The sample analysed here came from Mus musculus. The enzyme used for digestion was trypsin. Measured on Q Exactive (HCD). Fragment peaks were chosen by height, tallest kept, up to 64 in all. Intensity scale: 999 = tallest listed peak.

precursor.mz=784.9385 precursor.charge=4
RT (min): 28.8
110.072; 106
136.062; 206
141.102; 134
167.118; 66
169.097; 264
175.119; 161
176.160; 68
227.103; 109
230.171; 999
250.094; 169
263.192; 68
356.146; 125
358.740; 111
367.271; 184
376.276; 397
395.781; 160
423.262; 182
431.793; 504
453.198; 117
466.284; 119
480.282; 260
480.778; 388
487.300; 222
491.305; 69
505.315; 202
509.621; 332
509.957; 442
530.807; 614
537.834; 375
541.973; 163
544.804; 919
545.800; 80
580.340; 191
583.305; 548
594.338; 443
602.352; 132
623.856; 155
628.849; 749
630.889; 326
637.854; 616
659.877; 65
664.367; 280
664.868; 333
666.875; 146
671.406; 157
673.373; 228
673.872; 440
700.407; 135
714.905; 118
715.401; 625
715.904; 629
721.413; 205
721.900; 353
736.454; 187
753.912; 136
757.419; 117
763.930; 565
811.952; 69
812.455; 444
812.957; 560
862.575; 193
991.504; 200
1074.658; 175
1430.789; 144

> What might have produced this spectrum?
[+229.1629]-K[+229.1629]EENEVSAPAPPPEEPN[+0.9840]K[+229.1629]EK[+229.1629] (0.99)

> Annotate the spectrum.
230.171: intact tag, 544.804: b5^2, 628.849: b7-H2O^2, 715.904: y8^2 M+1, 715.401: y8^2, 637.854: b7^2, 763.930: y9^2, 812.957: y10^2 M+1, 431.793: y3^2, 812.455: y10^2, 594.338: b6^2, 509.957: y9^3 M+1, 376.276: y1, 537.834: y5^2, 721.900: b9^2, 664.868: b8-H2O^2 M+1, 509.621: y9^3, 664.367: b8-H2O^2, 169.097: int(AP), 480.282: b4^2, 673.373: b8^2, 505.315: y2, 862.575: y3, 423.262: b3^2, 1074.658: y5, 541.973: y10^3, 666.875: y7^2, 141.102: int(AP-CO), 602.352: y6^2, 356.146: int(PEE), 453.198: int(PPEE), 757.419: b10^2, 358.740: b2^2, 227.103: int(PE)

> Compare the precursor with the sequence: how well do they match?
The computed m/z is 784.9351; the error is therefore +4.4 ppm.